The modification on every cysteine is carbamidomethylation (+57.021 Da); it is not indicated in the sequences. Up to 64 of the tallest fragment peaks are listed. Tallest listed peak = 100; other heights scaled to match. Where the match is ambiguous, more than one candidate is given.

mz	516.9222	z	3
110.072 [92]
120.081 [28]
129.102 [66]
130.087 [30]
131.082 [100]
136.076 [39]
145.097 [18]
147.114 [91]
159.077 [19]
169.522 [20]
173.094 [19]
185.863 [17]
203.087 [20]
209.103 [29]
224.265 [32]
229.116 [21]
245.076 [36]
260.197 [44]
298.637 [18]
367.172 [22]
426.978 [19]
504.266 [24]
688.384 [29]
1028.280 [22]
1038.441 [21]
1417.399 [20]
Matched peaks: 147.114 y1+, 260.197 y2+, 504.266 y4+, 688.384 y6+, 159.077 b2+, 367.172 b4+, 129.102 y1-H2O+, 130.087 y1-NH3+, 131.082 a2+, 145.097 internal TA-CO, 173.094 internal TA, 209.103 internal AH, 229.116 internal ID, 245.076 internal DE, 110.072 imm(H), 136.076 imm(Y)
Sequence: SAAHYTETAIDEIK (confidence 90%)
Modified residues: none
Formula: C67H105N17O25
Backbone bonds with an ion: 6 of 13
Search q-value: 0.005
Protein's organism: Sordaria macrospora
Stretches of unproven order: S1-A2, A3-H4, Y5-T8, A9-I10, D11-E12

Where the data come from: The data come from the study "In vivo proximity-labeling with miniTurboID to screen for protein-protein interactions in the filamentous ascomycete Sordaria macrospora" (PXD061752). Material from Sordaria macrospora was analysed. Sample conditions: material: mycelium, biotin affinity-enriched proteins; medium: Biomalt maize medium. Enzyme used for proteolysis: trypsin. Run on Q Exactive HF. Peaks come from MaxQuant's processed lists, in which most multiply charged fragments are given as 1+.